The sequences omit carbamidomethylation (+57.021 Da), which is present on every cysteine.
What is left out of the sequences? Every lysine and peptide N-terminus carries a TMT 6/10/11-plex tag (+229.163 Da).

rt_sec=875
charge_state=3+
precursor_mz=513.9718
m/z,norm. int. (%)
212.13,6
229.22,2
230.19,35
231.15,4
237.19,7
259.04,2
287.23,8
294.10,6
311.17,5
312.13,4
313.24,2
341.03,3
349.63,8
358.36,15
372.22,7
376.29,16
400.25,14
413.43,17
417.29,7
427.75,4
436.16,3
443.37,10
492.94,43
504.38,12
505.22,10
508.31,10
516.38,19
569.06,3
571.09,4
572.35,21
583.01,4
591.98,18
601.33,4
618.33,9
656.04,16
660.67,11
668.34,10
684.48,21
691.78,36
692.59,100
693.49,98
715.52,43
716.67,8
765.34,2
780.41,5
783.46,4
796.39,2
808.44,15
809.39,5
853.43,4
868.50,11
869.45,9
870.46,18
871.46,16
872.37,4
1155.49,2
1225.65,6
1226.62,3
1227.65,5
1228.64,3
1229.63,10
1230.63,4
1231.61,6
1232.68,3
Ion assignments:
y1: 376.29
y2: 504.38
y3: 618.33
y4: 715.52
y8(2+): 571.09
b1: 287.23
b2: 400.25
b4: 572.35
b6(2+): 413.43
b9(2+): 583.01
y3-NH3: 601.33
b6-NH3: 808.44
a2: 372.22
y4(2+) or y1-H2O: 358.36
p-H2O(3+): 508.31
y4 isotope: 716.67
b6-NH3 isotope: 809.39
Putative peptide: GLDGPRPNQK (secure)
Mods: only the fixed ones | Formula: C61[13C]8H116N18[15N]2O19 | Calculated mass: 1538.8935 Da | Share of listed intensity explained: 26% | Bonds covered: 7 of 9 | Source protein: Lipopolysaccharide-responsive and beige-like anchor protein (Lrba, Q9ESE1) | Position in protein: 640-649 | Organism: Mus musculus | Residues whose order the peaks leave open: D3-G4, P5-R6

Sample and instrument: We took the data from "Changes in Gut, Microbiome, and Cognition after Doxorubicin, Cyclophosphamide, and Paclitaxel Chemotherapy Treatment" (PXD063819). Species sampled: Mus musculus. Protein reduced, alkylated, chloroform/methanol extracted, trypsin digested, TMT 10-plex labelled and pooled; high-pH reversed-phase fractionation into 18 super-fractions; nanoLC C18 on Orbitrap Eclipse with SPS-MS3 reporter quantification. Enzymatic digestion was performed using trypsin. Instrument of acquisition: Orbitrap Eclipse. The fragment scans are low resolution (about ±0.5 m/z).